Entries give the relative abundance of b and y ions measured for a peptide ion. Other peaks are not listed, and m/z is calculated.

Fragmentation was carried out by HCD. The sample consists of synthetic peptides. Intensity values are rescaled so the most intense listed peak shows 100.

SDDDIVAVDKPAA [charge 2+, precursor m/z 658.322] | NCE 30
433.120 -> I=100 <b4>
671.372 -> I=84 <y7>
770.441 -> I=77 <y8>
546.204 -> I=41 <b5>
258.145 -> I=36 <y3>
600.335 -> I=35 <y6>
501.267 -> I=32 <y5>
203.066 -> I=25 <b2>
318.093 -> I=25 <b3>
386.240 -> I=19 <y4>
645.273 -> I=13 <b6>
716.310 -> I=11 <b7>
883.525 -> I=8 <y9>
1113.579 -> I=5 <y11>

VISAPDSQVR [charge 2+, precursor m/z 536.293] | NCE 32
859.427 -> I=100 <y8>
701.358 -> I=45 <y6>
213.160 -> I=19 <b2>
489.278 -> I=16 <y4>
351.182 -> I=15 <y6++>
772.395 -> I=9 <y7>
972.511 -> I=5 <y9>
300.192 -> I=4 <b3>
175.119 -> I=3 <y1>
604.305 -> I=3 <y5>
897.468 -> I=2 <b9>

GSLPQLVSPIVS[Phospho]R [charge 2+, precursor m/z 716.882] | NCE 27
588.313 -> I=100 <y10++>
738.355 -> I=40 <y6>
837.423 -> I=26 <y7>
950.507 -> I=16 <y8>
1175.618 -> I=15 <y10>
651.323 -> I=14 <y5>
596.340 -> I=12 <b6>
695.409 -> I=11 <b7>
175.119 -> I=5 <y1>
644.855 -> I=5 <y11++>
483.256 -> I=4 <b5>
554.270 -> I=3 <y4>
342.117 -> I=2 <y2>
355.198 -> I=2 <b4>

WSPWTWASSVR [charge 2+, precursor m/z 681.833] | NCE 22
545.277 -> I=100 <y9++>
1089.548 -> I=15 <y9>
274.119 -> I=9 <b2>
806.416 -> I=6 <y7>
588.793 -> I=5 <y10++>
705.368 -> I=5 <y6>
519.289 -> I=4 <y5>
448.251 -> I=3 <y4>
992.495 -> I=3 <y8>
361.219 -> I=1 <y3>
557.251 -> I=1 <b4>
658.298 -> I=1 <b5>
1176.580 -> I=1 <y10>

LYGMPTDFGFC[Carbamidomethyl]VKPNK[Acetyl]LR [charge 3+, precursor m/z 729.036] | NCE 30
860.946 -> I=100 <y14++>
334.176 -> I=38 <b3>
954.977 -> I=31 <y16++>
669.404 -> I=18 <y5>
704.382 -> I=12 <y11++>
277.155 -> I=9 <b2>
761.895 -> I=8 <y12++>
812.419 -> I=8 <y13++>
797.499 -> I=6 <y6>
1056.598 -> I=6 <y8>
1260.688 -> I=6 <y10>
926.466 -> I=5 <y15++>
1036.508 -> I=4 <y17++>
175.119 -> I=3 <y1>
630.848 -> I=3 <y10++>
896.568 -> I=2 <y7>
1407.757 -> I=2 <y11>
602.337 -> I=1 <y9++>

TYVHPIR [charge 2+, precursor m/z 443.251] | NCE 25
385.256 -> I=100 <y3>
522.315 -> I=96 <y4>
621.383 -> I=86 <y5>
265.118 -> I=74 <b2>
311.195 -> I=52 <y5++>
261.661 -> I=41 <y4++>
392.727 -> I=21 <y6++>
501.246 -> I=19 <b4>
364.187 -> I=10 <b3>
175.119 -> I=9 <y1>
784.446 -> I=4 <y6>
711.382 -> I=3 <b6>
288.203 -> I=2 <y2>

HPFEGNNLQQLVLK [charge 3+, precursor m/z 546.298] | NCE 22
728.466 -> I=100 <y6>
796.337 -> I=76 <b7>
600.408 -> I=38 <y5>
398.672 -> I=36 <b7++>
455.214 -> I=22 <b8++>
260.197 -> I=19 <y2>
682.294 -> I=17 <b6>
147.113 -> I=15 <y1>
639.815 -> I=15 <b11++>
583.273 -> I=12 <b10++>
472.349 -> I=11 <y4>
359.265 -> I=10 <y3>
421.279 -> I=10 <y7++>
511.230 -> I=10 <b4>
841.551 -> I=9 <y7>
909.421 -> I=9 <b8>
689.349 -> I=7 <b12++>
235.119 -> I=6 <b2>
364.737 -> I=6 <y6++>
519.244 -> I=5 <b9++>
568.251 -> I=5 <b5>
382.187 -> I=3 <b3>
478.300 -> I=3 <y8++>
300.708 -> I=2 <y5++>
341.651 -> I=2 <b6++>
1037.480 -> I=2 <b9>
745.891 -> I=1 <b13++>
750.414 -> I=1 <y13++>
955.594 -> I=1 <y8>
1165.538 -> I=1 <b10>

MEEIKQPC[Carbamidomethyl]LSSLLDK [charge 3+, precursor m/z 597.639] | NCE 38
1032.539 -> I=100 <y9>
261.090 -> I=66 <b2>
262.140 -> I=54 <y2>
662.372 -> I=45 <y6>
147.113 -> I=31 <y1>
390.133 -> I=31 <b3>
375.224 -> I=29 <y3>
775.456 -> I=25 <y7>
575.340 -> I=24 <y5>
935.487 -> I=16 <y8>
488.308 -> I=14 <y4>
516.773 -> I=9 <y9++>
759.371 -> I=9 <b6>
1160.598 -> I=7 <y10>
644.850 -> I=5 <y11++>
1288.693 -> I=5 <y11>
503.217 -> I=4 <b4>
468.247 -> I=2 <y8++>
701.392 -> I=2 <y12++>
428.715 -> I=1 <b7++>

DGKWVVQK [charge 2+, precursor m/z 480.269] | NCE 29
659.388 -> I=100 <y5>
422.756 -> I=72 <y7++>
147.113 -> I=68 <y1>
586.298 -> I=42 <b5>
374.240 -> I=34 <y3>
685.367 -> I=30 <b6>
473.308 -> I=29 <y4>
487.230 -> I=26 <b4>
275.171 -> I=24 <y2>
301.151 -> I=19 <b3>
394.245 -> I=19 <y6++>
813.425 -> I=13 <b7>

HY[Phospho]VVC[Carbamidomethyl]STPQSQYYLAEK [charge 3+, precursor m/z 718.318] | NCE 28
613.806 -> I=100 <y10++>
1226.605 -> I=56 <y10>
1001.494 -> I=48 <y8>
579.233 -> I=30 <b4>
739.263 -> I=27 <b5>
927.343 -> I=18 <b7>
147.113 -> I=17 <y1>
786.403 -> I=15 <y6>
623.340 -> I=14 <y5>
1129.552 -> I=12 <y9>
347.193 -> I=7 <y3>
460.277 -> I=6 <y4>
480.164 -> I=6 <b3>
914.462 -> I=6 <y7>
381.096 -> I=5 <b2>

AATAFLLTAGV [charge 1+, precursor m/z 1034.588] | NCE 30
575.319 -> I=100 <b6>
462.235 -> I=80 <b5>
315.166 -> I=38 <b4>
688.403 -> I=32 <b7>
244.129 -> I=18 <b3>
789.451 -> I=17 <b8>
347.193 -> I=13 <y4>
460.277 -> I=13 <y5>
917.509 -> I=8 <b10>
246.145 -> I=7 <y3>
573.361 -> I=6 <y6>
175.108 -> I=4 <y2>

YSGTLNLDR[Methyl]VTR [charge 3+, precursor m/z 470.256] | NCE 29
623.349 -> I=100 <y11++>
579.833 -> I=81 <y10++>
500.799 -> I=10 <y8++>
251.103 -> I=7 <b2>
551.322 -> I=7 <y9++>
273.180 -> I=6 <y4++>
444.257 -> I=6 <y7++>
175.119 -> I=4 <y1>
545.352 -> I=2 <y4>
387.235 -> I=1 <y6++>